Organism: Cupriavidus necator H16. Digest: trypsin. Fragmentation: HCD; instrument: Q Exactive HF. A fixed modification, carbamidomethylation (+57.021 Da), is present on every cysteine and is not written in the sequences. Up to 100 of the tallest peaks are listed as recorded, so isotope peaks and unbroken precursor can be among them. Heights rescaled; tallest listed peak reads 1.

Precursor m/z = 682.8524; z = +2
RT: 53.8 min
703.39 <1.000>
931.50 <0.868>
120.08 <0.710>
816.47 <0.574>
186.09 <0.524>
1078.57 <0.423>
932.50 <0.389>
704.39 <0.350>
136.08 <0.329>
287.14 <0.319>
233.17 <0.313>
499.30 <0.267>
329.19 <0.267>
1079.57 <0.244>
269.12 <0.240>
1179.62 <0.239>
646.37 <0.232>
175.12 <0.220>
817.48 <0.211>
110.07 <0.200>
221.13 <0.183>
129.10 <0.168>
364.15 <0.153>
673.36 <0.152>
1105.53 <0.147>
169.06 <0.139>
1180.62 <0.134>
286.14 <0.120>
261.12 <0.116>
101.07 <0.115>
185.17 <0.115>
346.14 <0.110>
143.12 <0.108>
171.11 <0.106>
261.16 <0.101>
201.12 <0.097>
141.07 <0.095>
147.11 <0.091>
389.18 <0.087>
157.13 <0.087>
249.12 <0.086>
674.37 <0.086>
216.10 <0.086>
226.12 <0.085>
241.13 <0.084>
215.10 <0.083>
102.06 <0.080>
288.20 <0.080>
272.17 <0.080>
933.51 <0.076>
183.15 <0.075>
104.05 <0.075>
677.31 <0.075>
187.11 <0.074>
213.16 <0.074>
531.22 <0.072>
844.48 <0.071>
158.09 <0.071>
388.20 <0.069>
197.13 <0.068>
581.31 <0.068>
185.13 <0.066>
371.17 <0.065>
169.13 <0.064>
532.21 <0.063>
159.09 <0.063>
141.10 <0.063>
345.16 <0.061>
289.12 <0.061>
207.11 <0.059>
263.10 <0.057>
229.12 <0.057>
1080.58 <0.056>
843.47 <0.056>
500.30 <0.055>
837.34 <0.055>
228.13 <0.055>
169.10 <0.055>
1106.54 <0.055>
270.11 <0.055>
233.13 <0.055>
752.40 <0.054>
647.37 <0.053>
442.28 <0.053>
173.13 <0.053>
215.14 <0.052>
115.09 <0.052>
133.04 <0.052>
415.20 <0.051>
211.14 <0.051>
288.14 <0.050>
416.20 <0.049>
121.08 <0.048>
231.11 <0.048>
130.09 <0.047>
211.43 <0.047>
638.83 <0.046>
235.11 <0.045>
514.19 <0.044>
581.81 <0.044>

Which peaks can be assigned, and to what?
y1 at 175.12, y2 at 272.17, y3 at 329.19, y4 at 442.28, y5 at 499.30, y6 at 646.37, y7 at 703.39, y8 at 816.47, y9 at 931.50, y10 at 1078.57, y11 at 1179.62, b2 at 186.09, b3 at 287.14, y11-H2O^2 at 581.31, b2-NH3 at 169.06, b3-H2O at 269.12, b3-NH3 at 270.11, b4-H2O at 416.20, b5-H2O at 531.22, b5-NH3 at 532.21, a2 at 158.09, int(LG-CO) at 143.12, int(LG) at 171.11, int(DL-CO) at 201.12, int(NT) at 216.10, int(TF-CO) at 221.13, int(GLG) at 228.13, int(DL) at 229.12, int(TF-H2O) at 231.11, int(FD-CO) at 235.11, int(TF) at 249.12, int(FD) at 263.10, int(DLG) at 286.14, int(TFD-H2O) at 346.14, int(TFD) at 364.15, Imm-F at 120.08, Imm-F 13C at 121.08, b3 13C at 288.14, y5 13C at 500.30, y11-H2O^2 13C at 581.81, y6 13C at 647.37, y7 13C at 704.39, y8 13C at 817.48, y9 13C at 932.50, y9 13C2 at 933.51, y10 13C at 1079.57, y10 13C2 at 1080.58, y11 13C at 1180.62

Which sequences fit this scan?
ANTFDLGFGLGPR
Probability correct: 0.99

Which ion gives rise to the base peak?
Assignment for m/z 703.39: y7, i.e. the last 7 residues (GFGLGPR), charge 1+.

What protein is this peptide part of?
Single-stranded-DNA-specific exonuclease RecJ (cJ, Q0KCF9), residues 275 to 287.